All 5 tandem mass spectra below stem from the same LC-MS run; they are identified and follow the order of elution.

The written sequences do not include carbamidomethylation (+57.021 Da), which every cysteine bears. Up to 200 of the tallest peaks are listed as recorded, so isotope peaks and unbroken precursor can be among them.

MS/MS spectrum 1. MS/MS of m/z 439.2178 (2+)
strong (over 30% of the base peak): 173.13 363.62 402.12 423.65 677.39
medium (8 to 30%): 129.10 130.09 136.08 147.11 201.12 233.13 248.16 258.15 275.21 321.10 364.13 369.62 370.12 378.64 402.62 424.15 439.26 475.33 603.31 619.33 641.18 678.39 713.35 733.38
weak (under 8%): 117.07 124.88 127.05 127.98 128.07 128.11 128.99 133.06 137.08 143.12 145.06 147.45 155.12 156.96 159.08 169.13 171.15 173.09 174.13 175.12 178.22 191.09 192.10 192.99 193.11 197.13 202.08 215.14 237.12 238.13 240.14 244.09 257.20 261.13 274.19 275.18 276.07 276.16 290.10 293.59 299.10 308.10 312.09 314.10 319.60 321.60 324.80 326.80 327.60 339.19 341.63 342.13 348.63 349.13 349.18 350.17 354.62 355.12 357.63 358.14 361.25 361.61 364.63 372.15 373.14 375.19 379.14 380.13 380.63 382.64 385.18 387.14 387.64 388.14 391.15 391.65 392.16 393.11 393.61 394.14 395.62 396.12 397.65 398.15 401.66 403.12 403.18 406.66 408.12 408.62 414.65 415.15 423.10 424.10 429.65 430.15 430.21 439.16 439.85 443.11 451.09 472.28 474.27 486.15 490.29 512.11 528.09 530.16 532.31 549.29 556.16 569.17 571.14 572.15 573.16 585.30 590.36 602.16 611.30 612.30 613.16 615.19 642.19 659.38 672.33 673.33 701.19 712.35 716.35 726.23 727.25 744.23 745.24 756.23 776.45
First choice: GSNEELTK, probability 0.90
Chemical formula: C35H60N10O16
Backbone bonds with an ion: 6 of 7
Fragment annotation: 117.07 = a2 | 127.05 = b2-18 | 129.10 = y1-18 | 130.09 = y1-17 | 145.06 = b2 | 147.11 = y1 | 248.16 = y2 | 361.25 = y3 | 472.28 = y4-18 | 490.29 = y4 | 619.33 = y5 | 716.35 = y6-17 | 733.38 = y6
Likely interfering peptide: TVSDSIKK/2 at m/z 439.25, with 201.12 = b2 | 275.21 = y2 | 475.33 = y4 | 590.36 = y5 | 677.39 = y6 | 776.45 = y7

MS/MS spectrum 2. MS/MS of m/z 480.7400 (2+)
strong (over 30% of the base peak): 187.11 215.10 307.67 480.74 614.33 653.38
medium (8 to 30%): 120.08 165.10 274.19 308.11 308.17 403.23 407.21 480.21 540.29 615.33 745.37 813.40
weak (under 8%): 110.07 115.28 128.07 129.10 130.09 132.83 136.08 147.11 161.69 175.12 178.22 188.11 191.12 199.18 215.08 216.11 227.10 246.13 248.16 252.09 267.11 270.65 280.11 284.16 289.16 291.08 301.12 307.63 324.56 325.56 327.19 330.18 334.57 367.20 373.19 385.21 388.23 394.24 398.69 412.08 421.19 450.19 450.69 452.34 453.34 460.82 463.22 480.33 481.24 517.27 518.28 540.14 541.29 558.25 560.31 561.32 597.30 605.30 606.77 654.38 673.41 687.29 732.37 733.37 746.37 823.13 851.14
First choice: FCLHEVR, probability 0.99
Chemical formula: C42H65N13O11S
Backbone bonds with an ion: 6 of 6
Fragment annotation: 110.07 = imm. H | 120.08 = imm. F | 175.12 = y1 | 270.65 = y4^2 | 274.19 = y2 | 280.11 = a2 | 308.11 = b2 | 327.19 = y5^2 | 398.69 = y6-17^2 | 403.23 = y3 | 407.21 = y6^2 | 421.19 = b3 | 480.74 = parent^2 | 540.29 = y4 | 541.29 = y4 isotope | 558.25 = b4 | 653.38 = y5 | 654.38 = y5 isotope | 687.29 = b5 | 813.40 = y6

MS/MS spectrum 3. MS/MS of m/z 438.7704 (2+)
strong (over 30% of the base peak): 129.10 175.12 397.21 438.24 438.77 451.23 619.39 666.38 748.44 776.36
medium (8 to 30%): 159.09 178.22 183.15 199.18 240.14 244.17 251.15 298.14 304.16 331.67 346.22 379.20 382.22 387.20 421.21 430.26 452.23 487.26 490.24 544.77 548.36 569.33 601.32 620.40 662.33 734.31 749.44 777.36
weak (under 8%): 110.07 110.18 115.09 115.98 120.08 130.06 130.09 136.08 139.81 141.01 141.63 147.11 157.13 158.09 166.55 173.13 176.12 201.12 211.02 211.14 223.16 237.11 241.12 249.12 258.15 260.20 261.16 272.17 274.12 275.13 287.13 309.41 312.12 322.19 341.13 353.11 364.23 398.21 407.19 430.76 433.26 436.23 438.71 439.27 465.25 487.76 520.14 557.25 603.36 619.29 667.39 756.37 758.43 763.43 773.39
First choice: KEAFLLR, probability 0.90
Chemical formula: C41H69N11O10
Backbone bonds with an ion: 4 of 6
Fragment annotation: 120.08 = imm. F | 158.09 = y1-17 | 175.12 = y1 | 176.12 = y1 isotope | 240.14 = b2-18 | 241.12 = b2-17 | 258.15 = b2 | 430.26 = parent-17^2 | 430.76 = parent-17^2 isotope | 438.77 = parent^2 | 439.27 = parent^2 isotope | 548.36 = y4 | 619.39 = y5 | 620.40 = y5 isotope | 748.44 = y6 | 749.44 = y6 isotope

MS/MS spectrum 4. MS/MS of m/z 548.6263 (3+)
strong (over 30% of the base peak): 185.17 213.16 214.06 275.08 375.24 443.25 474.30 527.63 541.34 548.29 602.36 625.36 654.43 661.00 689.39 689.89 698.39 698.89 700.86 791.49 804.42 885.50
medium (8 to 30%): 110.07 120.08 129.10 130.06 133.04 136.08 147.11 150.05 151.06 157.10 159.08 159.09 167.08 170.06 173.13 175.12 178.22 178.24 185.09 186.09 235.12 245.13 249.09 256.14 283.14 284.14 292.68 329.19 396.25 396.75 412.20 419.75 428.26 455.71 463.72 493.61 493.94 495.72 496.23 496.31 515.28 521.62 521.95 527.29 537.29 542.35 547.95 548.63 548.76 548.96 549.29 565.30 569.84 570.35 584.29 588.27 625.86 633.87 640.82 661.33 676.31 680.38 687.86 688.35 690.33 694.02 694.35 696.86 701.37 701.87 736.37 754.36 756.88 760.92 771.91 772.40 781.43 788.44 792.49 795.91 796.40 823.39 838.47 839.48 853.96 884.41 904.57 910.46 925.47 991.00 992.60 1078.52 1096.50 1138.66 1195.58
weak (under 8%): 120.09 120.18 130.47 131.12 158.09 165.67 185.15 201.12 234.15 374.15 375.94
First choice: TM[Oxidation]EQFSIHIIVGPR, probability 0.99
Chemical formula: C73H118N20O21S
Backbone bonds with an ion: 12 of 13
Fragment annotation: 110.07 = imm. H | 120.08 = imm. F | 158.09 = y1-17 | 175.12 = y1 | 185.09 = b2-64 | 249.09 = b2 | 329.19 = y3 | 396.25 = y7^2 | 396.75 = y7^2 isotope | 428.26 = y4 | 495.72 = b8^2 | 496.23 = b8^2 isotope | 496.31 = y9^2 | 527.29 = parent-64^3 | 527.63 = parent-64^3 isotope | 541.34 = y5 | 542.35 = y5 isotope | 548.63 = parent^3 | 548.96 = parent^3 isotope | 549.29 = parent^3 2nd isotope | 569.84 = y10^2 | 570.35 = y10^2 isotope | 625.36 = y11-17^2 | 633.87 = y11^2 | 654.43 = y6 | 689.39 = y12-18^2 | 689.89 = y12-18^2 isotope | 698.39 = y12^2 | 698.89 = y12^2 isotope | 771.91 = y13^2 | 791.49 = y7 | 792.49 = y7 isotope | 904.57 = y8 | 1138.66 = y10
Likely interfering peptide: IVGGCVSKPHSWPWQVSLR/4 at m/z 549.04, with 213.16 = b2 | 375.24 = y3 | 474.30 = y4 | 602.36 = y5 | 788.44 = y6 | 885.50 = y7

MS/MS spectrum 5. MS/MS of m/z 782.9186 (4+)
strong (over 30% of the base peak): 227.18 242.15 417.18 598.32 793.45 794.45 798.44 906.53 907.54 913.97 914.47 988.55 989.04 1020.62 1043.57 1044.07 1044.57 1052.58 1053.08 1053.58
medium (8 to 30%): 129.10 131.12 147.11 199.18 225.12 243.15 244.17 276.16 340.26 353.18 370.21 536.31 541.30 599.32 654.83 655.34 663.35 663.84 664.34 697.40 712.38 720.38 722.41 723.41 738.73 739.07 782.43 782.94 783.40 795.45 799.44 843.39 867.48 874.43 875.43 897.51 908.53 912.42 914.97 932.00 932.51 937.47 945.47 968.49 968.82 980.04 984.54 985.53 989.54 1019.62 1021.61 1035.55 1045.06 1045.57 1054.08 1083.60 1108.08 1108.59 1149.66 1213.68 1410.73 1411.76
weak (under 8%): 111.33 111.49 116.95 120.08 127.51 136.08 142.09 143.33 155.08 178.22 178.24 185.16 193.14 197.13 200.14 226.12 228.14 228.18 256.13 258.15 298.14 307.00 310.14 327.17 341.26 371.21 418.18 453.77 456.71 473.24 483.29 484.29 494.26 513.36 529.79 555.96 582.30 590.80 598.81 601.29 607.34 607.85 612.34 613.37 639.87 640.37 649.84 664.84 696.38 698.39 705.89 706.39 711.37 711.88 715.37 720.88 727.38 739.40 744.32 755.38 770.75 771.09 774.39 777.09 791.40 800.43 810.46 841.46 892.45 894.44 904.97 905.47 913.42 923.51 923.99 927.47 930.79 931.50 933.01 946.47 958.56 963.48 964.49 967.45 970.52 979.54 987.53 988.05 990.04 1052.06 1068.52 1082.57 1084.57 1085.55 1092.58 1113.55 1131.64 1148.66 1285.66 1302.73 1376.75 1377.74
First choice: LLLPGTYTVTATAPGFDPETVSVTVGPAEPK, probability 0.90
Chemical formula: C143H226N32O46
Backbone bonds with an ion: 14 of 30
Fragment annotation: 120.08 = imm. F | 129.10 = y1-18 | 136.08 = imm. Y | 147.11 = y1 | 199.18 = a2 | 227.18 = b2 | 244.17 = y2 | 256.13 = int(PGT) | 258.15 = int(TVG) | 298.14 = int(PAE) | 327.17 = int(TAPG) | 340.26 = b3 | 341.26 = b3 isotope | 417.18 = int(PGFD) | 418.18 = int(PGFD) isotope | 541.30 = y5 | 598.32 = y6 | 599.32 = y6 isotope | 697.40 = y7 | 705.89 = y14^2 | 706.39 = y14^2 isotope | 798.44 = y8 | 799.44 = y8 isotope | 897.51 = y9 | 904.97 = y18-18^2 | 905.47 = y18-18^2 isotope | 913.97 = y18^2 | 914.47 = y18^2 isotope | 914.97 = y18^2 2nd isotope | 958.56 = b9 | 984.54 = y10 | 985.53 = y10 isotope | 1083.60 = y11 | 1213.68 = b12-18 | 1302.73 = b13 | 1410.73 = y14

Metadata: Proteins were cut into peptides with trypsin. How were the spectra acquired? On Orbitrap Fusion Lumos, using HCD.